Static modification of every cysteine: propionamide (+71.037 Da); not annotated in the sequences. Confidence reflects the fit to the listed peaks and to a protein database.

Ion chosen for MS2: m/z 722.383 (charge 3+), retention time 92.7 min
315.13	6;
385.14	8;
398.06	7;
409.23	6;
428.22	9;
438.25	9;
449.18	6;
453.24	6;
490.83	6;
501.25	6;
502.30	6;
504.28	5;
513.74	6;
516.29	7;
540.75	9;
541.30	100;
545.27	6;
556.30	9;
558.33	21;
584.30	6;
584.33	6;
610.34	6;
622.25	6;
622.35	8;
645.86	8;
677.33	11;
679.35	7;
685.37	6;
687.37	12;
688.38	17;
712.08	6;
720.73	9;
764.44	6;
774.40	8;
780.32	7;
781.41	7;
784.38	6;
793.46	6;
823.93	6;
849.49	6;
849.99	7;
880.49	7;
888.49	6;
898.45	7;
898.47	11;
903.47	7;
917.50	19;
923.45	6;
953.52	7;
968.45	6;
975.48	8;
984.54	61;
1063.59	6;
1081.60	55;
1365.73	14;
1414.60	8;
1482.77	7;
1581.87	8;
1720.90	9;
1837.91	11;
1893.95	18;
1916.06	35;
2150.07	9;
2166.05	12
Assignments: {"315.13": "b3", "428.22": "b4", "501.25": "internal VTNW", "541.30": "y10++", "558.33": "y5", "584.30": "b6", "687.37": "y6", "898.45": "b9", "917.50": "y17-NH3++", "984.54": "y9", "1063.59": "y10-H2O", "1081.60": "y10", "1482.77": "y13", "1581.87": "y14", "1720.90": "y16-NH3"}
Leading candidate: GEQLGVVTNWPPSLEAALQR
How sure: 90%
Modifications: none; Matched intensity: 45%; Bonds covered: 9 of 19; Source protein: Disco-interacting protein 2 homolog C (DIP2C, Q9Y2E4); Residues: 307-326; Organism: Homo sapiens

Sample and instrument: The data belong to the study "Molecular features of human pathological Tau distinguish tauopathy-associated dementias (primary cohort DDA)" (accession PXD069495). The biological material was derived from Homo sapiens. Conditions of this sample: material: cerebral cortex; clinical group: Alzheimer disease; extract: sarkosyl-insoluble fraction. The digest was prepared with trypsin. Data acquired on timsTOF Pro.